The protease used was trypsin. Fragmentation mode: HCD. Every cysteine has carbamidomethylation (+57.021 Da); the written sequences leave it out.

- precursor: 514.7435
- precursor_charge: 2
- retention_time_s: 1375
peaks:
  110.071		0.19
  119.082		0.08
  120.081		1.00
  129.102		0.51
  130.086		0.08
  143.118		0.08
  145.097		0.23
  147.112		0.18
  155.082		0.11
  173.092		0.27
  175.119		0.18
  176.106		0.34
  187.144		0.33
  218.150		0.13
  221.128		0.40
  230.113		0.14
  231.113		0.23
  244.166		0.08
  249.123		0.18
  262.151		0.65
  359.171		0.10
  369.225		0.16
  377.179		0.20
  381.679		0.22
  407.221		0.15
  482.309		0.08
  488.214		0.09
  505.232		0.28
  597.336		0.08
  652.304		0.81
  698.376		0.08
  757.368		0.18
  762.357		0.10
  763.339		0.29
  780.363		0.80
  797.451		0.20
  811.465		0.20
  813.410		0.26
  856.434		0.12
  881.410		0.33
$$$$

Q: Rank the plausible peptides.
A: FTQFQDSR
Chance of being right: 99%

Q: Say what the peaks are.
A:
175.119 → y1+
262.151 → y2+
505.232 → y4+
780.363 → y6+
881.410 → y7+
249.123 → b2+
377.179 → b3+
652.304 → b5+
488.214 → y4-NH3+
762.357 → y6-H2O+
763.339 → y6-NH3+
381.679 → y6-H2O++
231.113 → b2-H2O+
359.171 → b3-H2O+
221.128 → a2+
230.113 → int. TQ
120.081 → immonium F
Likely also present: TAVCDIPPR/2 at m/z 514.76, with b2+ 173.092, y3+ 369.225, y4+ 482.309, y5+ 597.336, y6+ 757.368, y7+ 856.434